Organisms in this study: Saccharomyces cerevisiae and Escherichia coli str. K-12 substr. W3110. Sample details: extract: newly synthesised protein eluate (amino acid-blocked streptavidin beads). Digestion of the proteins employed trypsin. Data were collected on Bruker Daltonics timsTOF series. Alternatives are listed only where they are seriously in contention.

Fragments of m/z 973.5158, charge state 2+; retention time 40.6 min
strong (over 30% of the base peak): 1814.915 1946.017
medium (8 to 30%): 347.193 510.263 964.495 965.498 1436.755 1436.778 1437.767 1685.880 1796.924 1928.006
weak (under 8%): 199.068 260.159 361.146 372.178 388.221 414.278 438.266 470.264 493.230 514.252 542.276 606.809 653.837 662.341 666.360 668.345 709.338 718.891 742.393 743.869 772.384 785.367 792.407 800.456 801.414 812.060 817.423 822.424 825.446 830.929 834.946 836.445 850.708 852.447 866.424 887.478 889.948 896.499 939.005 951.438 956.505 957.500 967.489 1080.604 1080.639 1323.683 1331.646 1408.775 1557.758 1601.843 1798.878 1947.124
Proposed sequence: ATLKPEGQAALDQLYSQL
How sure: 99%
Formula: C86H140N22O29
Theoretical neutral mass: 1945.0157 Da
Precursor error: +0.7 ppm
Intensity explained: 57%
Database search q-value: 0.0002
Measured neutral mass: 1945.017 Da
Termini: one end was not made by the enzyme
Marked peaks:
1946.017	prec
1814.915	b17
964.495	prec-H2O 2+
1796.924	b17-H2O
510.263	y4
1436.778	b14
347.193	y3
825.446	b8
414.278	b4
653.837	b13-NH3 2+
866.424	y7
1408.775	a14
1323.683	b13
718.891	b14 2+
662.341	b13 2+
896.499	b9
1080.604	b11
830.929	y15 2+
470.264	int LDQL
260.159	y2
887.478	y16 2+
493.230	y4-NH3
822.424	y15-NH3 2+
834.946	b16-H2O 2+